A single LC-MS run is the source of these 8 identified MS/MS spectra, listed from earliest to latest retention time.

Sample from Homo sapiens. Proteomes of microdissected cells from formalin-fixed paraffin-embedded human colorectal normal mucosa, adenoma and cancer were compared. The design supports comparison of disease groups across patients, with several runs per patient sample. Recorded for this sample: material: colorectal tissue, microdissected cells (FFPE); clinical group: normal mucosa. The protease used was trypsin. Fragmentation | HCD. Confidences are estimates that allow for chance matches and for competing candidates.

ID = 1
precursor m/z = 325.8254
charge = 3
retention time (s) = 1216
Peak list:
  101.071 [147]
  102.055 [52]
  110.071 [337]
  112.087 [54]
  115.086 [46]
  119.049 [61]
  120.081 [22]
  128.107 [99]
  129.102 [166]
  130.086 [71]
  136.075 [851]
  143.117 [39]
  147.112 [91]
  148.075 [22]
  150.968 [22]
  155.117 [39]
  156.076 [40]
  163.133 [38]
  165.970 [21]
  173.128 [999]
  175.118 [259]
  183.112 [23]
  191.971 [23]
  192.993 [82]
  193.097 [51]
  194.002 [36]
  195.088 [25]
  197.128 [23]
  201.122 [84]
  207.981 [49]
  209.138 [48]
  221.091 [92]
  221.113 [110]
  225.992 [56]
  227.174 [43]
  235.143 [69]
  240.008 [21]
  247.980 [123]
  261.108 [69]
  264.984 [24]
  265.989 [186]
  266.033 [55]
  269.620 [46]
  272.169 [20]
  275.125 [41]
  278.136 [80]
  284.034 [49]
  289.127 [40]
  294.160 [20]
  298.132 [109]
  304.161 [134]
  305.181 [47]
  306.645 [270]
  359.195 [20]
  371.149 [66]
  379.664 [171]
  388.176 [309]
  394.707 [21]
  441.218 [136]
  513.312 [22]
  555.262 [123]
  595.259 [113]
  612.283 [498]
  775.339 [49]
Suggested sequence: TVYGNHER - 99%
Bonds covered: 6 of 7 | Protein: Acetyl-coenzyme A synthetase, cytoplasmic (ACSS2, Q9NR19) | Species: Homo sapiens
Ion assignments: 175.118: y1, 304.161: y2, 441.218: y3, 221.113: y3 2+, 555.262: y4, 278.136: y4 2+, 612.283: y5, 306.645: y5 2+, 775.339: y6, 388.176: y6 2+, 201.122: b2, 269.620: y4-NH3 2+, 595.259: y5-NH3, 298.132: y5-NH3 2+, 379.664: y6-NH3 2+, 183.112: b2-H2O, 173.128: a2, 193.097: internal YG-CO, 221.091: internal YG, 102.055: imm. E, 110.071: imm. H, 112.087: imm. R-NH3, 136.075: imm. Y

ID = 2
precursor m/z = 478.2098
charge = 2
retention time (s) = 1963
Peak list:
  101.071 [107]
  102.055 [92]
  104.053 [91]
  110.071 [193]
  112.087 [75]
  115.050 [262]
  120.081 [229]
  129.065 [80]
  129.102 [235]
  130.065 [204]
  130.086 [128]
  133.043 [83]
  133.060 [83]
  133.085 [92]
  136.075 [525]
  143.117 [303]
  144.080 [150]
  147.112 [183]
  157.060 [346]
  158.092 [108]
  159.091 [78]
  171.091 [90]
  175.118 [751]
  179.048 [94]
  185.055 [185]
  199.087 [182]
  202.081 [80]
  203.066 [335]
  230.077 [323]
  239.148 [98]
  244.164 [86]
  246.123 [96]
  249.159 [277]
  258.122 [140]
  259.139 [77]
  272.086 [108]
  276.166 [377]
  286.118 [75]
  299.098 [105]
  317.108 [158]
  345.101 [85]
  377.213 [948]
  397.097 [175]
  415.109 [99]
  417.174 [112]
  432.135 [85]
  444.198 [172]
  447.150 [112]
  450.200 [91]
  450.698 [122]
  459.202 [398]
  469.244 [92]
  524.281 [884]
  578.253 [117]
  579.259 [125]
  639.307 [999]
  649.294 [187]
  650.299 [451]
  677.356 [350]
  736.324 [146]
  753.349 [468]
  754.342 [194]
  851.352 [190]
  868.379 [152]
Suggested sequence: SN[Deamidated]NDFTTR - 95%
Bonds covered: 7 of 7 | Protein: Mucin-2 (MUC2, Q02817) | Species: Homo sapiens
Ion assignments: 175.118: y1, 276.166: y2, 377.213: y3, 524.281: y4, 639.307: y5, 753.349: y6, 868.379: y7, 203.066: b2, 317.108: b3, 432.135: b4, 158.092: y1-NH3, 259.139: y2-NH3, 736.324: y6-NH3, 851.352: y7-NH3, 185.055: b2-H2O, 299.098: b3-H2O, 415.109: b4-NH3, 202.081: internal N[Deamidated]N-CO, 230.077: internal N[Deamidated]N, 345.101: internal N[Deamidated]ND, 112.087: imm. R-NH3, 120.081: imm. F

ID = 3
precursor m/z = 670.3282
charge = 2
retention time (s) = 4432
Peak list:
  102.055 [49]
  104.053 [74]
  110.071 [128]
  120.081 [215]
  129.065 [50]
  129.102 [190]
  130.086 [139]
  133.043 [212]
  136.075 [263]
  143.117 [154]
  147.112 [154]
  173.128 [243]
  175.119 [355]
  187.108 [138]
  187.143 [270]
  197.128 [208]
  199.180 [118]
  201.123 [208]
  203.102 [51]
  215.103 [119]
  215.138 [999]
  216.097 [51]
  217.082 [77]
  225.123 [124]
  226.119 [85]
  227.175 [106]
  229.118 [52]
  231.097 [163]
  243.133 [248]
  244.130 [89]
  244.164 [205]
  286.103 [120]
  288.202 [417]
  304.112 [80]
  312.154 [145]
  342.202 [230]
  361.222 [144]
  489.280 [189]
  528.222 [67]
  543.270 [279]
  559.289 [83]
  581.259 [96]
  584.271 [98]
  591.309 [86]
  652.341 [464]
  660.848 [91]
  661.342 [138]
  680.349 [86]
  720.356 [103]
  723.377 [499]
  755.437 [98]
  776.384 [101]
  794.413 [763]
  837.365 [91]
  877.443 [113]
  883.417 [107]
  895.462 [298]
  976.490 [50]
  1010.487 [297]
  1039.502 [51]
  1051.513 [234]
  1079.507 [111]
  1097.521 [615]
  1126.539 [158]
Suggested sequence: ELSN[Deamidated]TAAYQSVR - 99%
Bonds covered: 9 of 11 | Protein: Sialate O-acetylesterase (SIAE, Q9HAT2) | Species: Homo sapiens
Ion assignments: 175.119: y1, 361.222: y3, 489.280: y4, 652.341: y5, 723.377: y6, 794.413: y7, 895.462: y8, 1010.487: y9, 1097.521: y10, 243.133: b2, 1079.507: y10-H2O, 225.123: b2-H2O, 312.154: b3-H2O, 102.055: a1, 215.138: a2, 173.128: internal LS-CO, 187.108: internal SV, 201.123: internal LS, 216.097: internal QS, 217.082: internal N[Deamidated]T, 226.119: internal TAA-H2O, 244.130: internal TAA, 286.103: internal SN[Deamidated]T-H2O, 304.112: internal SN[Deamidated]T, 136.075: imm. Y

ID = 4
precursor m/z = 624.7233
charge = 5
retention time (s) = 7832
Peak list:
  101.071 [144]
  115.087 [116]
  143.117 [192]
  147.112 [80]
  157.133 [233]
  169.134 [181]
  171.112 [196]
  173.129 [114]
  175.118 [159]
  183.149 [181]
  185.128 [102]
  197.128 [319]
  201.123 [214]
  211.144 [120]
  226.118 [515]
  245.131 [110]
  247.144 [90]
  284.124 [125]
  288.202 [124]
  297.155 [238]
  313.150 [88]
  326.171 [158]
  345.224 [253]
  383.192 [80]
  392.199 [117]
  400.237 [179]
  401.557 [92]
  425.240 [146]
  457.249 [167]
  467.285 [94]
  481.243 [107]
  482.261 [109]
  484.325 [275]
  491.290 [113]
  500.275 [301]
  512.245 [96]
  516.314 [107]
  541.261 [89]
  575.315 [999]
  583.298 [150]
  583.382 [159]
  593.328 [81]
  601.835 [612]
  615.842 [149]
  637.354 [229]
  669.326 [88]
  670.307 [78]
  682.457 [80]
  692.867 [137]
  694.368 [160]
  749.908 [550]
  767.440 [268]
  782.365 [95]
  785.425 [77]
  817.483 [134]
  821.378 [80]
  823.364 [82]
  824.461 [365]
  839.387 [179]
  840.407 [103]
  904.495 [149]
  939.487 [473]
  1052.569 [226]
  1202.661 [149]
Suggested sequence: VASGPSPGEGISPQSAQAPQAPGDNHVVPVLR - 90%
Bonds covered: 13 of 31 | Protein: Major vault protein (MVP, Q14764) | Species: Homo sapiens
Ion assignments: 175.118: y1, 288.202: y2, 484.325: y4, 682.457: y6, 467.285: y8 2+, 1202.661: y11, 601.835: y11 2+, 401.557: y11 3+, 637.354: y12 2+, 425.240: y12 3+, 749.908: y14 2+, 500.275: y14 3+, 785.425: y15 2+, 694.368: y20 3+, 171.112: b2, 782.365: b9, 839.387: b10, 593.328: y11-NH3 2+, 692.867: y13-NH3 2+, 297.155: b4-H2O, 481.243: b6-H2O, 821.378: b10-H2O, 143.117: a2, 226.118: internal APG, 284.124: internal PGE, 313.150: internal SPQ, 512.245: internal PQSAQ, 541.261: internal PGEGIS, 101.071: imm. Q

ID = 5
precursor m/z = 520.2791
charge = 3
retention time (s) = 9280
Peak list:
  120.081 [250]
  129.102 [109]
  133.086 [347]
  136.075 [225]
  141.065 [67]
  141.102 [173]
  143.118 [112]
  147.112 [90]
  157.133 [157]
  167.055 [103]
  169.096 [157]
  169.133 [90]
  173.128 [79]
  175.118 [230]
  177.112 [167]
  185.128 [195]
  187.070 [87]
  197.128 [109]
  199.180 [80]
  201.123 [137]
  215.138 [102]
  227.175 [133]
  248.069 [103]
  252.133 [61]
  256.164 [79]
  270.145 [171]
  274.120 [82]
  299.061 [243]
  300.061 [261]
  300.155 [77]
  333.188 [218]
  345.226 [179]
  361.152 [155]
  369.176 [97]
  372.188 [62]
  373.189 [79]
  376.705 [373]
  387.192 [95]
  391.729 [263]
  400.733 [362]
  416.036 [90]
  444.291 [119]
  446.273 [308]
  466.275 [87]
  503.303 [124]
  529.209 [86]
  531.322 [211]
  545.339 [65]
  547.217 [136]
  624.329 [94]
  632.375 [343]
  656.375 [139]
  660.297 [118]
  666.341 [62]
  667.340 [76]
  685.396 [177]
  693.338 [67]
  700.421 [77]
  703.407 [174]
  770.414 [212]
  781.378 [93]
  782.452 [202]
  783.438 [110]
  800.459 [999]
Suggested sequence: ADLSC[Carbamidomethyl]LVPATSVAVR - 99%
Bonds covered: 12 of 14 | Protein: Protein FAM98C (FAM98C, Q17RN3) | Species: Homo sapiens
Ion assignments: 175.118: y1, 345.226: y3, 444.291: y4, 531.322: y5, 632.375: y6, 703.407: y7, 800.459: y8, 400.733: y8 2+, 187.070: b2, 300.155: b3, 387.192: b4, 547.217: b5, 660.297: b6, 685.396: y7-H2O, 782.452: y8-H2O, 783.438: y8-NH3, 391.729: y8-H2O 2+, 369.176: b4-H2O, 529.209: b5-H2O, 252.133: internal PAT-H2O, 270.145: internal PAT, 361.152: internal LSC[Carbamidomethyl], 373.189: internal C[Carbamidomethyl]LV

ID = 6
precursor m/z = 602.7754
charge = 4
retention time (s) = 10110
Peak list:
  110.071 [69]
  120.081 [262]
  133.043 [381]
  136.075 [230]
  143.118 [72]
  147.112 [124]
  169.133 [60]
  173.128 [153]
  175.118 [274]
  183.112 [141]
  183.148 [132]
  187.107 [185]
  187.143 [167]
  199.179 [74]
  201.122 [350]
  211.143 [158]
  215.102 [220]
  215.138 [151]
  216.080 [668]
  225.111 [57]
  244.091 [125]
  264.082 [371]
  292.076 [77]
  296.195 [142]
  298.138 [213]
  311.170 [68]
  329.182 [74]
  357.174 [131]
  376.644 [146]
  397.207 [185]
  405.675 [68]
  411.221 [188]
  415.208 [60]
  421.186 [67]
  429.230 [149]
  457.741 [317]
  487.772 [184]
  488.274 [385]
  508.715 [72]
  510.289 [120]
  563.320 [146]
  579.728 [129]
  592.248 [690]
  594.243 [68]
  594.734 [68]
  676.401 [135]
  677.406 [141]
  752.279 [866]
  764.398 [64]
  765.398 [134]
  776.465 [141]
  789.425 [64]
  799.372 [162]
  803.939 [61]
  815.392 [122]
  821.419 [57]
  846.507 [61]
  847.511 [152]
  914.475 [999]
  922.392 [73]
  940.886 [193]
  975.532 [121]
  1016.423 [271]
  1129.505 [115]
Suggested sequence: VDVTLPSSYHGAVC[Carbamidomethyl]GLC[Carbamidomethyl]GNMDR - 90%
Bonds covered: 7 of 21 | Protein: IgGFc-binding protein (FCGBP, Q9Y6R7) | Species: Homo sapiens
Ion assignments: 175.118: y1, 421.186: y3, 592.248: y5, 752.279: y6, 376.644: y6 2+, 922.392: y8, 940.886: y17 2+, 215.102: b2, 397.207: b4-H2O, 510.289: b5-H2O, 187.107: a2, 429.230: internal DVTL, 110.071: imm. H, 133.043: imm. C(cam), 136.075: imm. Y

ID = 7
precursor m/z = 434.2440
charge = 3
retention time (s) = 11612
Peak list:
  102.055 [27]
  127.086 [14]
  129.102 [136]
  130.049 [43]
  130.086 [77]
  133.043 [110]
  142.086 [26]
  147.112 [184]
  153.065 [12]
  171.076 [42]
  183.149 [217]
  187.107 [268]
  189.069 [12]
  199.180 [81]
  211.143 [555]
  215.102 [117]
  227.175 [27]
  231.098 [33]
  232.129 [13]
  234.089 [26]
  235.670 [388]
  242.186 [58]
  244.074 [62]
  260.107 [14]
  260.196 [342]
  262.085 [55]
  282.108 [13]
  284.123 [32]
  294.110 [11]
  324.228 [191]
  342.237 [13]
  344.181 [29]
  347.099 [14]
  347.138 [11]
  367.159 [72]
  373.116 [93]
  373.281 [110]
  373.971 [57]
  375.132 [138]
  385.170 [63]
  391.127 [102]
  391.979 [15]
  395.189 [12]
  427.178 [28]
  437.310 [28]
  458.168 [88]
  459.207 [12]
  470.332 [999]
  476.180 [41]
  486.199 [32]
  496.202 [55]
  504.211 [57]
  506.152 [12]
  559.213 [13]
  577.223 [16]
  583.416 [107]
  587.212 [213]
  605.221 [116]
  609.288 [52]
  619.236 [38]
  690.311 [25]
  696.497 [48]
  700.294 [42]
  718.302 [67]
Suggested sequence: DVC[Carbamidomethyl]TELLPLIK - 99%
Bonds covered: 9 of 10 | Protein: Carbonyl reductase [NADPH] 1 (CBR1, P16152) | Species: Homo sapiens
Ion assignments: 147.112: y1, 260.196: y2, 373.281: y3, 470.332: y4, 235.670: y4 2+, 583.416: y5, 696.497: y6, 215.102: b2, 375.132: b3, 476.180: b4, 605.221: b5, 718.302: b6, 129.102: y1-H2O, 130.086: y1-NH3, 242.186: y2-H2O, 458.168: b4-H2O, 587.212: b5-H2O, 700.294: b6-H2O, 187.107: a2, 347.138: a3, 577.223: a5, 690.311: a6, 183.149: internal LP-CO, 199.180: internal LL-CO, 211.143: internal LP, 227.175: internal LL, 231.098: internal TE, 234.089: internal C[Carbamidomethyl]T-CO, 244.074: internal C[Carbamidomethyl]T-H2O, 260.107: internal VC[Carbamidomethyl], 262.085: internal C[Carbamidomethyl]T, 324.228: internal LLP, 344.181: internal TEL, 373.116: internal C[Carbamidomethyl]TE-H2O, 391.127: internal C[Carbamidomethyl]TE, 437.310: internal LLPL, 504.211: internal C[Carbamidomethyl]TEL, 102.055: imm. E, 133.043: imm. C(cam)

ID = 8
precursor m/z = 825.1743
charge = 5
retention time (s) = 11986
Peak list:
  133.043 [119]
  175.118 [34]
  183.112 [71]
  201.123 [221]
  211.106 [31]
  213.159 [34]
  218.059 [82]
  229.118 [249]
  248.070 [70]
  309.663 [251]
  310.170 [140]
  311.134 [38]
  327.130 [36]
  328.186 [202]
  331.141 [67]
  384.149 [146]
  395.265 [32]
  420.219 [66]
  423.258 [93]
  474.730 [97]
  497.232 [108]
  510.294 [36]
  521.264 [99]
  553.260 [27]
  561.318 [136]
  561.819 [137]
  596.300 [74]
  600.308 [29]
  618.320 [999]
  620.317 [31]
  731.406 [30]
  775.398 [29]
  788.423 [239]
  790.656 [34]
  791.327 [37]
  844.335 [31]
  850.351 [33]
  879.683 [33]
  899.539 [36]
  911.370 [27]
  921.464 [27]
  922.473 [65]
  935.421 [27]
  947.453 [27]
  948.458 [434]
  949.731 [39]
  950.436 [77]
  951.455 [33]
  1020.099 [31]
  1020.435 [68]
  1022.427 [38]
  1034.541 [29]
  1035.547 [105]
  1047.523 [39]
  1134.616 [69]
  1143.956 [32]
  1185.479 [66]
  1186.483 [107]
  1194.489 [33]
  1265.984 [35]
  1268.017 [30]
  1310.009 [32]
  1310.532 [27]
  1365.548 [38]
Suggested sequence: EVVLSC[Carbamidomethyl]PNGGSLTHTYTHIESC[Carbamidomethyl]QC[Carbamidomethyl]QDTVC[Carbamidomethyl]GLPTGTSR - 90%
Bonds covered: 10 of 36 | Protein: Mucin-2 (MUC2, Q02817) | Species: Homo sapiens
Ion assignments: 175.118: y1, 420.219: y4, 521.264: y5, 618.320: y6, 309.663: y6 2+, 731.406: y7, 788.423: y8, 948.458: y9, 474.730: y9 2+, 1047.523: y10, 229.118: b2, 328.186: b3, 600.308: y6-H2O, 211.106: b2-H2O, 423.258: b4-H2O, 510.294: b5-H2O, 201.123: a2, 213.159: internal VL, 218.059: internal C[Carbamidomethyl]G, 248.070: internal SC[Carbamidomethyl], 331.141: internal C[Carbamidomethyl]GL, 133.043: imm. C(cam)